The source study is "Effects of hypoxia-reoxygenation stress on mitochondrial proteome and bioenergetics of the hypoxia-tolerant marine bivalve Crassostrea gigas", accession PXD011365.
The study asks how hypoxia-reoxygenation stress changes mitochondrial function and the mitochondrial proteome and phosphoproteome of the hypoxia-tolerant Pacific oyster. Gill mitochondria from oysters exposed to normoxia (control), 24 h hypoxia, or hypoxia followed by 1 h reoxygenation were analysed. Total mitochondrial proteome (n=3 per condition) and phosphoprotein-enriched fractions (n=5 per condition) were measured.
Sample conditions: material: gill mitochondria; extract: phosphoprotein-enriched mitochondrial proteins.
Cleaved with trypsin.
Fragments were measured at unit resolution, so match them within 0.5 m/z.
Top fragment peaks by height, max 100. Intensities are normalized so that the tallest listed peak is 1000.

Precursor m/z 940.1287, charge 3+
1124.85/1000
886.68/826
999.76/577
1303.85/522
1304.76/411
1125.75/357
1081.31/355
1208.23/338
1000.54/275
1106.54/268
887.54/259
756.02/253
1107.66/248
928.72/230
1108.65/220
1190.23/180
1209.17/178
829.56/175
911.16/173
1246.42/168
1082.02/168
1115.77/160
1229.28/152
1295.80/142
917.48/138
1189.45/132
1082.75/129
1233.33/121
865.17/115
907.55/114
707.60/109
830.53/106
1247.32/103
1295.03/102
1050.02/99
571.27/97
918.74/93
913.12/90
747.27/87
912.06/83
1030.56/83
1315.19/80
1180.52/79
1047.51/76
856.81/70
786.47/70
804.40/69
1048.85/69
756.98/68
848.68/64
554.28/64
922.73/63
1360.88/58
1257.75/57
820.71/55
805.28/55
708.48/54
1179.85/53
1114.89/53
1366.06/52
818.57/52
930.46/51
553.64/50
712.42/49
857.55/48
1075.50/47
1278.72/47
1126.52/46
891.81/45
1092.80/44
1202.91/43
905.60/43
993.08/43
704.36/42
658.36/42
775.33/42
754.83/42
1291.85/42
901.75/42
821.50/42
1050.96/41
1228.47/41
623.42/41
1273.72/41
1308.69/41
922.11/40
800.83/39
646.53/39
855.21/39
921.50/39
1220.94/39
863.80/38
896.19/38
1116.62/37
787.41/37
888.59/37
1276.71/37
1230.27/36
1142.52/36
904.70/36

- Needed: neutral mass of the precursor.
  Evaluating 3 × (m/z − 1.00728) gives 2817.364 Da.

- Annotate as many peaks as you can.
  775.33 = y7, 1106.54 = y10 +PSF, 1276.71 = y12 +GL, 707.60 = y13²⁺ +H, 756.02 = y14²⁺ +P, 829.56 = y15²⁺ +M(ox), 886.68 = y16²⁺ +N, 999.76 = y18²⁺ +LL, 1081.31 = y19²⁺ +Y, 1124.85 = y20²⁺ +S, 1189.45 = y21²⁺ +E, 1246.42 = y22²⁺ +N, 1303.85 = y23²⁺ +D, 571.27 = b5, 658.36 = b6 +S, 1047.51 = b9 +YLL, 1308.69 = b11 +NM(ox), 1115.77 = y20-H2O²⁺, 917.48 = b8-NH3, 1030.56 = b9-NH3

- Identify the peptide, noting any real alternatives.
  VLDNESYLLNM(ox)PHGLPSFETIEAGR - 99%

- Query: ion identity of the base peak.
  m/z 1124.85 is assigned as y20²⁺, that is, the last 20 residues (SYLLNMPHGLPSFETIEAGR), charge 2+.

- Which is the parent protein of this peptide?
  ribonuclease H (CGI_10021260, K1RAT8), residues 115 to 139; number of other genes with the same peptide: 2.

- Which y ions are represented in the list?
  y7, y10, y12, y13, y14, y15, y16, y18, y19, y20, y21, y22 and y23.